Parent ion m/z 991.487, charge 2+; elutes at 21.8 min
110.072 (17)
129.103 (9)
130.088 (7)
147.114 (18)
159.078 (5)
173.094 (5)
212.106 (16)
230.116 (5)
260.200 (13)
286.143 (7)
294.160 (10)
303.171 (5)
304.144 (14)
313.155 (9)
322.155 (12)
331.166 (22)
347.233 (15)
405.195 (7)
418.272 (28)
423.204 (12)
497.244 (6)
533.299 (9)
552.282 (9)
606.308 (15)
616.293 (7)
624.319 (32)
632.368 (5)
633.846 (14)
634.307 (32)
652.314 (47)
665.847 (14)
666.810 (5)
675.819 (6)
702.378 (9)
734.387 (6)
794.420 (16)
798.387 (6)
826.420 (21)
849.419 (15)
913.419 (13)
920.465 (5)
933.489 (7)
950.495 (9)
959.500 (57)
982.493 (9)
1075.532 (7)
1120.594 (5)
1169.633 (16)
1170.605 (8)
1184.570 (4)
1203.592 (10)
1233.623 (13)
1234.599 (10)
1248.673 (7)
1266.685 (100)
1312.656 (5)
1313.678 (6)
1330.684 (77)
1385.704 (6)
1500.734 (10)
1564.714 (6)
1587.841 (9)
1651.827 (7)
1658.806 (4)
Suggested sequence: ASATPSHPPTQQM(ox)VDASIK, secure, 99%
Theoretical neutral mass: 1980.9575 Da; Intensity explained: 83%; Cleavages seen: 13 of 18; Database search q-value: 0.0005; Neutral mass: 1980.959 Da
Fragment matches:
110.072	imm. H
129.103	y1-H2O
130.088	y1-NH3
147.114	y1
159.078	b2
173.094	int(AT)
212.106	b3-H2O
230.116	b3
260.200	y2
286.143	int(TPS)
303.171	a4
304.144	int(PSH-H2O)
313.155	b4-H2O
322.155	int(PSH)
331.166	b4
347.233	y3
418.272	y4
423.204	int(TPSH)
497.244	b6-H2O
533.299	y5
552.282	int(PPTQQ)
624.319	a7
632.368	y6
633.846	y12-CH4SO(2+)
634.307	b7-H2O
652.314	b7
665.847	y12(2+)
666.810	b13-H2O(2+)
675.819	b13(2+)
794.420	y15-CH4SO(2+)
826.420	y15(2+)
959.500	precursor-CH4SO(2+)
982.493	precursor-H2O(2+)
1075.532	b11
1169.633	y11-CH4SO
1203.592	b12
1233.623	y11
1266.685	y12-CH4SO
1330.684	y12
1385.704	b14-CH4SO
1500.734	b15-CH4SO
1564.714	b15
1587.841	y15-CH4SO
1651.827	y15
1658.806	b17-CH4SO

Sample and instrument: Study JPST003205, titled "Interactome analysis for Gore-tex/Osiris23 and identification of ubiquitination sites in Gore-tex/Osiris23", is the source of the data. The sample comes from Drosophila melanogaster. The study asks how the ER protein Gore-tex/Osiris23 (Gox) drives nanopore formation in Drosophila olfactory hair cuticle through ER-phagy and endocytosis. Affinity purification mass spectrometry of tagged Gox expressed in S2 cells was used to find interacting proteins, and a PTM analysis mapped Gox ubiquitination sites. Conditions of this sample: strain: Schneider 2 (S2) cells; material: cultured cells; medium: Sf-900II serum-free medium. Digestion protease: trypsin.